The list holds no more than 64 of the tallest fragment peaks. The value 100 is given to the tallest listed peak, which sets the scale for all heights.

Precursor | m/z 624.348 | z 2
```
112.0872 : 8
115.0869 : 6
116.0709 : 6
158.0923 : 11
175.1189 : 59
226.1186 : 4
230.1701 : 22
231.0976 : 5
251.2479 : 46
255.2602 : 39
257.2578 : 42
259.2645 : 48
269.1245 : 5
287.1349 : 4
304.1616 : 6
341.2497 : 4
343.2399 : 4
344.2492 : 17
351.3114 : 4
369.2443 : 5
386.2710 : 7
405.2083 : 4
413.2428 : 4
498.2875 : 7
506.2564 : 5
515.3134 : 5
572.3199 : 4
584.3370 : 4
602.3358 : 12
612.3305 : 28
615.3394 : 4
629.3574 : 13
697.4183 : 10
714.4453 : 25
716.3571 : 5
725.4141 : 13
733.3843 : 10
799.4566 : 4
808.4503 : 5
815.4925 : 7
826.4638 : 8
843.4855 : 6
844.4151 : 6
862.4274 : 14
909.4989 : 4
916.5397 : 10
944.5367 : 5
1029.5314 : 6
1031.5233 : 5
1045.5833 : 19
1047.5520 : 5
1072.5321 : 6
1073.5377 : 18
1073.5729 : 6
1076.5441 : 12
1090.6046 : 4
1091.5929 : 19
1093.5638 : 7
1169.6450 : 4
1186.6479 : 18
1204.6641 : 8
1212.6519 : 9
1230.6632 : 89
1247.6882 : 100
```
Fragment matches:
112.0872	immonium R-NH3
158.0923	y1-NH3
175.1189	y1
230.1701	tag ion
287.1349	y2-NH3
304.1616	y2
386.2710	b1
405.2083	y3
413.2428	b5-H2O(2+)
498.2875	b2-NH3
506.2564	y4
515.3134	b2
612.3305	b3-NH3
615.3394	precursor-H2O(2+)
629.3574	b3
716.3571	y6-NH3
725.4141	b4-NH3
733.3843	y6
815.4925	a5
826.4638	b5-NH3
843.4855	b5
844.4151	y7-H2O
862.4274	y7
916.5397	a6
944.5367	b6
1045.5833	a7
1073.5729	b7
1247.6882	precursor
Best match: [TMT6plex]-RENITTER
ID confidence: 99%
Monoisotopic mass: 1246.6833 Da
Explained intensity: 43%

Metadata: Material from Lathyrus oleraceus subsp. oleraceus was analysed. The protein sample was treated with trypsin for digestion. Which instrument? Q Exactive.